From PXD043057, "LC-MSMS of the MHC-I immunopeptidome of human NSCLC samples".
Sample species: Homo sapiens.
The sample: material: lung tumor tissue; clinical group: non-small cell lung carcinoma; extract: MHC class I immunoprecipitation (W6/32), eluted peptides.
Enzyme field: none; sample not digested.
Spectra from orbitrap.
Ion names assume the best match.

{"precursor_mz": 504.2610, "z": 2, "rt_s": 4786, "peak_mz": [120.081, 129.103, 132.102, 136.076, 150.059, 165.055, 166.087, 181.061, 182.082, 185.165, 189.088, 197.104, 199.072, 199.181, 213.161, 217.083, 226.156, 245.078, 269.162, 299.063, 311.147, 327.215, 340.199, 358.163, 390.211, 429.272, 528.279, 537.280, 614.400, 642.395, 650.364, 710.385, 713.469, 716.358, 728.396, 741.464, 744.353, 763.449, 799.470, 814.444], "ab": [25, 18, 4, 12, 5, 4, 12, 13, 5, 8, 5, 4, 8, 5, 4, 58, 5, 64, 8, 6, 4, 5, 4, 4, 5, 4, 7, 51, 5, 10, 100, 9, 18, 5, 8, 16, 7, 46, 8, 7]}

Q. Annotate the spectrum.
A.
imm. F: 120.08
y1: 166.09
a2: 217.08
b2: 245.08
int LGR: 327.22
b3: 358.16
y5: 537.28
y6: 650.36
y7: 763.45

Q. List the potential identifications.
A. DEILGRSAF
P(correct): 99%

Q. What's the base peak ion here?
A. m/z 650.364 = y6; the last 6 residues (LGRSAF), charge 1+.

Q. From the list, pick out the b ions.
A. b2 and b3.

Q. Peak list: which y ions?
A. y1, y5, y6 and y7.

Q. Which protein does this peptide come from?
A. Rab3 GTPase-activating protein catalytic subunit (RAB3GAP1, Q15042), residues 342 to 350.